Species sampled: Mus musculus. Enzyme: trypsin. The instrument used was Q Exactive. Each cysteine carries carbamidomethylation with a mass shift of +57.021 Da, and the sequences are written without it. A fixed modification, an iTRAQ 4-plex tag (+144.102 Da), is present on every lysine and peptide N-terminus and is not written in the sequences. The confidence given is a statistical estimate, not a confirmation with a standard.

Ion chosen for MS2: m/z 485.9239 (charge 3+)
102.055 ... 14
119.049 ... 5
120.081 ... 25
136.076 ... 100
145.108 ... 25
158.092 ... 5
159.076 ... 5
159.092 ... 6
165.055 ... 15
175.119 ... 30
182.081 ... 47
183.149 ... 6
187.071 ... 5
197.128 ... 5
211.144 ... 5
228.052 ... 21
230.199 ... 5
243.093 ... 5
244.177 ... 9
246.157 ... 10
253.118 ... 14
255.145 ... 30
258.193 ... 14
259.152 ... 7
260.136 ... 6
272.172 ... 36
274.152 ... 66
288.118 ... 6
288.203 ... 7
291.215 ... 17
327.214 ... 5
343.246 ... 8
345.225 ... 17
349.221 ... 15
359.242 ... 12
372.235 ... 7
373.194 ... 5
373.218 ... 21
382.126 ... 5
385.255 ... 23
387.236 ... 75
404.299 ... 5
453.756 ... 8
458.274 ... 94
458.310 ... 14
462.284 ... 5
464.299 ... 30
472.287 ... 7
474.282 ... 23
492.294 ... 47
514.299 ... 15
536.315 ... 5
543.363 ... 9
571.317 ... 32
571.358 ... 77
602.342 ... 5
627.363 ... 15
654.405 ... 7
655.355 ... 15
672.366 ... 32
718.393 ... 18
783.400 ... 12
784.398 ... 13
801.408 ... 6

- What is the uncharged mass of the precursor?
  (m/z − 1.00728) × 3 = 1454.750 Da.

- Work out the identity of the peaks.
  175.119 y1 | 272.172 y2 | 385.255 y3 | 514.299 y4 | 571.317 y5 | 672.366 y6 | 801.408 y7 | 258.193 b1 | 345.225 b2 | 492.294 b3 | 655.355 b4 | 784.398 b5 | 158.092 y1-NH3 | 255.145 y2-NH3 | 783.400 y7-H2O | 327.214 b2-H2O | 474.282 b3-H2O | 230.199 a1 | 464.299 a3 | 627.363 a4 | 159.076 internal-TG | 183.149 internal-IP-CO | 187.071 internal-GE | 211.144 internal-IP | 288.118 internal-ETG | 102.055 Imm-E | 120.081 Imm-F | 136.076 Imm-Y | 145.108 tag ion

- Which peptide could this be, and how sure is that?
  LSFYETGEIPR
Estimated probability: 0.99

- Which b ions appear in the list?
  b1, b2, b3, b4 and b5.

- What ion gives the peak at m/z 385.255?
  The peak at m/z 385.255 belongs to y3, i.e. the last 3 residues (IPR), charge 1+.

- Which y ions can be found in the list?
  y1, y2, y3, y4, y5, y6 and y7.